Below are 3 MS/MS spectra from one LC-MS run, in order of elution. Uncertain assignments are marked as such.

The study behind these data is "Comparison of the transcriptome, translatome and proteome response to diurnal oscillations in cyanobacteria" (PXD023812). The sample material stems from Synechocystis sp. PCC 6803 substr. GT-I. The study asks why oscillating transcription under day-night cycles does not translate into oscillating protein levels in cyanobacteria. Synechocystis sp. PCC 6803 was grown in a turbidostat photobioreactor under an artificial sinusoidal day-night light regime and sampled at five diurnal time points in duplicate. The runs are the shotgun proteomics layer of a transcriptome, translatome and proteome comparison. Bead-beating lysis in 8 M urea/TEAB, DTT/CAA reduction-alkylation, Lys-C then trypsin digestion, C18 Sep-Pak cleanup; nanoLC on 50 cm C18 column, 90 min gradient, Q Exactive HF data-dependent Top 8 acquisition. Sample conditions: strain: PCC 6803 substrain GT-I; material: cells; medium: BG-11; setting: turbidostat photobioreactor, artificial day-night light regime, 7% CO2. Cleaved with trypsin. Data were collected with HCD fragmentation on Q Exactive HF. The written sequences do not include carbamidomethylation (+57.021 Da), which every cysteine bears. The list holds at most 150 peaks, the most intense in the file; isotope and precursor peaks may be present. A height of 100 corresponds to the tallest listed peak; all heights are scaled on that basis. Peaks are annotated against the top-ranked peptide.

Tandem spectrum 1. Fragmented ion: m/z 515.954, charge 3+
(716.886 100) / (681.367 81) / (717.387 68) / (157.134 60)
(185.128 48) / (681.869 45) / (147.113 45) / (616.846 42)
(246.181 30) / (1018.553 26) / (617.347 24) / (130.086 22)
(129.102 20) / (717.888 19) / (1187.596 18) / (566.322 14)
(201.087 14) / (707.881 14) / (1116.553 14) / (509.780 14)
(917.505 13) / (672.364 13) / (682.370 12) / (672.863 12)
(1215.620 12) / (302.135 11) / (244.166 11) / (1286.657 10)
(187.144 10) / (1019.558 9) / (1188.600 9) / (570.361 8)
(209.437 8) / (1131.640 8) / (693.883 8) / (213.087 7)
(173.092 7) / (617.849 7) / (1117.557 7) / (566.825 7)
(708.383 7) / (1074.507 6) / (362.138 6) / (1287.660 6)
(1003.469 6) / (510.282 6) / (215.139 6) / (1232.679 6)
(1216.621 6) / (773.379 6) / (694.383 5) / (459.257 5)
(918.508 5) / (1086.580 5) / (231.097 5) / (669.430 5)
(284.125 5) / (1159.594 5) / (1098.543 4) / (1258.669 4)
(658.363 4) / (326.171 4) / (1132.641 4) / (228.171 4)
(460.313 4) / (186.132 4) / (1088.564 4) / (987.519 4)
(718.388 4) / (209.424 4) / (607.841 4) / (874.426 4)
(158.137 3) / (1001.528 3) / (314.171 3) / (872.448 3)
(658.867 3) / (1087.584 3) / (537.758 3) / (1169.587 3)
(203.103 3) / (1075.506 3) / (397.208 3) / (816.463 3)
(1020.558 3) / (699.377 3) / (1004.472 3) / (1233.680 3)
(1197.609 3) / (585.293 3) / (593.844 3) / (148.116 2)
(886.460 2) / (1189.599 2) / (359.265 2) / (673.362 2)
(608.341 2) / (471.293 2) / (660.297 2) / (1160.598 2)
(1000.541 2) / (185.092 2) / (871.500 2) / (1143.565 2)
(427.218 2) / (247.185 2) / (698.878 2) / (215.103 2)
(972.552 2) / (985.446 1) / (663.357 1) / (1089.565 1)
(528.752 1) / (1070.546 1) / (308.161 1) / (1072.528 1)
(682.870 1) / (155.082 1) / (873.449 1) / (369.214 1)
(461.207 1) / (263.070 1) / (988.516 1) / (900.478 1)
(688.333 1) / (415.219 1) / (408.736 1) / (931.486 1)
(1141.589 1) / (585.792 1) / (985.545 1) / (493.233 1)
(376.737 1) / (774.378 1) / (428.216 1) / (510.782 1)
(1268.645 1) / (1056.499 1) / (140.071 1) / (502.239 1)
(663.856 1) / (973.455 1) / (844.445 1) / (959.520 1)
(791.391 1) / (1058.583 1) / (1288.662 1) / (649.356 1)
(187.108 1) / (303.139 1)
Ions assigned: 147.113 y1 +K, 246.181 y2 +V, 359.265 y3 +I, 460.313 y4 +T, 917.505 y8, 459.257 y8++, 1018.553 y9 +T, 509.780 y9++, 1131.640 y10 +L, 566.322 y10++, 1232.679 y11 +T, 616.846 y11++, 681.367 y12++ +E, 716.886 y13++ +A, 185.128 b2 +IA, 314.171 b3 +E, 415.219 b4 +T, 1187.596 b11, 129.102 y1-H2O, 130.086 y1-NH3, 228.171 y2-H2O, 900.478 y8-NH3, 1000.541 y9-H2O, 1001.528 y9-NH3, 607.841 y11-H2O++, 672.364 y12-H2O++, 707.881 y13-H2O++, 397.208 b4-H2O, 1169.587 b11-H2O, 585.293 b11-H2O++, 157.134 a2, 1159.594 a11, 173.092 AE-CO internal, 187.144 TL-CO internal, 201.087 AE internal, 203.103 ET-CO internal, 213.087 ET-H2O internal, 215.139 TL internal, 231.097 ET internal, 284.125 AET-H2O internal, 302.135 AET internal, 148.116 y1 M+1, 158.137 a2 M+1, 186.132 b2 M+1, 247.185 y2 M+1, 303.139 AET internal M+1, 510.282 y9++ M+1, 510.782 y9++ M+2, 566.825 y10++ M+1, 585.792 b11-H2O++ M+1, 608.341 y11-H2O++ M+1, 617.347 y11++ M+1, 617.849 y11++ M+2, 672.863 y12-H2O++ M+1, 673.362 y12-H2O++ M+2, 681.869 y12++ M+1, 682.370 y12++ M+2, 682.870 y12++ M+3, 708.383 y13-H2O++ M+1, 717.387 y13++ M+1, 717.888 y13++ M+2, 718.388 y13++ M+3, 918.508 y8 M+1, 1019.558 y9 M+1, 1020.558 y9 M+2, 1132.641 y10 M+1, 1160.598 a11 M+1, 1188.600 b11 M+1, 1189.599 b11 M+2, 1233.680 y11 M+1
Assignment: IAETLTGS[Formyl]RETIVK
Reliability: more likely than not
Other possibilities: n/a

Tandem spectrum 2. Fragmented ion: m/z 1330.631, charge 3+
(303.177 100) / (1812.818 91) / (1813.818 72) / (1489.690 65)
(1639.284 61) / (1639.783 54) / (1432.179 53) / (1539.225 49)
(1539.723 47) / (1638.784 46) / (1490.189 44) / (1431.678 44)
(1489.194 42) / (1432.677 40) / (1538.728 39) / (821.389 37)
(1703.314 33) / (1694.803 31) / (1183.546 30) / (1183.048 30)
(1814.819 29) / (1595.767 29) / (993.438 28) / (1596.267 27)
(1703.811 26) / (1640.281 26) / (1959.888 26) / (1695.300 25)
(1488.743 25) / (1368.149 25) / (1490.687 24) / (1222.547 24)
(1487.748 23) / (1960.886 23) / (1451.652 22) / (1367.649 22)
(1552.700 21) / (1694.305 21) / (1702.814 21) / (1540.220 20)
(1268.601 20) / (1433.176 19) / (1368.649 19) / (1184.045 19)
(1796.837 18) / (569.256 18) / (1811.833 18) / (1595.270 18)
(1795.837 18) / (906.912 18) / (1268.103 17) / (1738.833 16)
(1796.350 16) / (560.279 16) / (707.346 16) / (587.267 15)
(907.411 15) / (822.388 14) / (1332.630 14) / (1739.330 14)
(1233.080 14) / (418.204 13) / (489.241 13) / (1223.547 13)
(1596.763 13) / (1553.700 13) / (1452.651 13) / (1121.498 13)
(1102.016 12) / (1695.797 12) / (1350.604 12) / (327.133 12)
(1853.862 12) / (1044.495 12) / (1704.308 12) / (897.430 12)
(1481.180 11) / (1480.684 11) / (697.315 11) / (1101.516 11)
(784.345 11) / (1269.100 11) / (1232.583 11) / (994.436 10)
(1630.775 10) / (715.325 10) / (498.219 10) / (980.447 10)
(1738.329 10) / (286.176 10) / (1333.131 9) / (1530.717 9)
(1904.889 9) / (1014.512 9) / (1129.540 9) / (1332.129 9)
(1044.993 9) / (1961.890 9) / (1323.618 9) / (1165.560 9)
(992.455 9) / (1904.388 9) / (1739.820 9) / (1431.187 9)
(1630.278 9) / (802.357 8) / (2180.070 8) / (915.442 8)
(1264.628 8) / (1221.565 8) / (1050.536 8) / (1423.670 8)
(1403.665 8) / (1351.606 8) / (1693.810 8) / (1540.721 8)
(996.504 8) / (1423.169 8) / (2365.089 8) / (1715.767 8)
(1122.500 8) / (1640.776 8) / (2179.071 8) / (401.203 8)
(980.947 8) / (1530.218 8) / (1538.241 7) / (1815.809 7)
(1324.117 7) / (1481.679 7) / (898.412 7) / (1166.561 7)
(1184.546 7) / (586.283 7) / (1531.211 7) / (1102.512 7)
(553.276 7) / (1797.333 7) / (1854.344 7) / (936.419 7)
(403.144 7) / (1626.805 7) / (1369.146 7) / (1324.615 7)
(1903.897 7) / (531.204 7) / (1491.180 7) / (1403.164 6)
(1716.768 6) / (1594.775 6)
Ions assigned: 303.177 y2 +QR, 418.204 y3 +D, 489.241 y4 +A, 560.279 y5 +A, 707.346 y6 +F, 821.389 y7 +N, 936.419 y8 +N[Deamidated], 993.438 y9 +G, 1121.498 y10 +Q, 1222.547 y11 +T, 1350.604 y12 +Q, 1451.652 y13 +T, 1552.700 y14 +T, 1715.767 y15 +Y, 1812.818 y16 +P, 906.912 y16++, 1959.888 y17 +F, 980.447 y17++, 1044.495 y18++ +K, 1101.516 y19++ +N, 2365.089 y20 +Y, 1183.048 y20++, 1232.583 y21++ +V, 1268.103 y22++ +A, 1367.649 y24++ +AQ, 1403.164 y25++ +A, 1431.678 y26++ +G, 1538.241 y28++ +VN, 1594.775 y29++ +L, 286.176 b3 +ALT, 401.203 b4 +D, 587.267 b6 +N[Deamidated]A, 715.325 b7 +Q, 802.357 b8 +S, 915.442 b9 +L, 1014.512 b10 +V, 1323.618 y23-NH3++, 1423.169 y26-NH3++, 1693.810 y31-NH3++, 498.219 b5-H2O, 569.256 b6-H2O, 697.315 b7-H2O, 784.345 b8-H2O, 897.430 b9-H2O, 898.412 b9-NH3, 996.504 b10-H2O, 403.144 TDN[Deamidated]A internal, 553.276 YNKF internal, 822.388 y7 M+1, 907.411 y16++ M+1, 980.947 y17++ M+1, 994.436 y9 M+1, 1044.993 y18++ M+1, 1102.016 y19++ M+1, 1102.512 y19++ M+2, 1122.500 y10 M+1, 1183.546 y20++ M+1, 1184.045 y20++ M+2, 1184.546 y20++ M+3, 1223.547 y11 M+1, 1233.080 y21++ M+1, 1268.601 y22++ M+1, 1269.100 y22++ M+2, 1324.117 y23-NH3++ M+1, 1324.615 y23-NH3++ M+2, 1351.606 y12 M+1, 1368.149 y24++ M+1, 1368.649 y24++ M+2, 1369.146 y24++ M+3, 1403.665 y25++ M+1, 1423.670 y26-NH3++ M+1, 1432.179 y26++ M+1, 1432.677 y26++ M+2, 1433.176 y26++ M+3, 1452.651 y13 M+1, 1553.700 y14 M+1, 1595.270 y29++ M+1, 1595.767 y29++ M+2, 1596.267 y29++ M+3, 1694.305 y31-NH3++ M+1, 1694.803 y31-NH3++ M+2, 1695.300 y31-NH3++ M+3, 1716.768 y15 M+1, 1813.818 y16 M+1, 1814.819 y16 M+2, 1815.809 y16 M+3, 1960.886 y17 M+1, 1961.890 y17 M+2
Assignment: ALTDN[Deamidated]AQSLVNGAAQAVYNKFPYTTQTQGN[Deamidated]NFAADQR
Reliability: more likely than not
Other possibilities: ALTDNAQ[Deamidated]SLVNGAAQAVYNKFPYTTQTQGN[Deamidated]NFAADQR - less likely
Same sequence; the site is what is uncertain.

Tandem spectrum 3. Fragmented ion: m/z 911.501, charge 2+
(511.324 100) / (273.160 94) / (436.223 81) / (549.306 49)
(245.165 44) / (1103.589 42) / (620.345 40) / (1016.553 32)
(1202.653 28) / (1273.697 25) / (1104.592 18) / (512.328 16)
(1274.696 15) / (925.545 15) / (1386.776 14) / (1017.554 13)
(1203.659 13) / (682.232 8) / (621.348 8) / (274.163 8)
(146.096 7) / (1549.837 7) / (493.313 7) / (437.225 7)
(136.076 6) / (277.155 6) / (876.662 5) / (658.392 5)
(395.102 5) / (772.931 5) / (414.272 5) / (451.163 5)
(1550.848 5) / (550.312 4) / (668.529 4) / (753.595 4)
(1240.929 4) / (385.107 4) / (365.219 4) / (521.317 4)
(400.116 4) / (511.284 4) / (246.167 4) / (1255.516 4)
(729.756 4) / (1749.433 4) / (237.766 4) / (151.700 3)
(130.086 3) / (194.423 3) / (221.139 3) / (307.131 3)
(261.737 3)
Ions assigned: 414.272 y4, 511.324 y5 +P, 658.392 y6 +F, 1016.553 y9 +PNF, 1103.589 y10 +S, 1202.653 y11 +V, 1273.697 y12 +A, 1386.776 y13 +L, 1549.837 y14 +Y, 273.160 b2 +[Delta:H(2)C(2)]-VF, 436.223 b3 +Y, 549.306 b4 +L, 620.345 b5 +A, 130.086 y1-NH3, 245.165 a2, 277.155 YL internal, 365.219 PPGI internal, 136.076 imm. Y, 246.167 a2 M+1, 274.163 b2 M+1, 437.225 b3 M+1, 512.328 y5 M+1, 550.312 b4 M+1, 621.348 b5 M+1, 1017.554 y9 M+1, 1104.592 y10 M+1, 1203.659 y11 M+1, 1274.696 y12 M+1, 1550.848 y14 M+1
Assignment: [Delta:H(2)C(2)]-VFYLAVSPNFFPPGIK
Reliability: highly likely
Other possibilities: n/a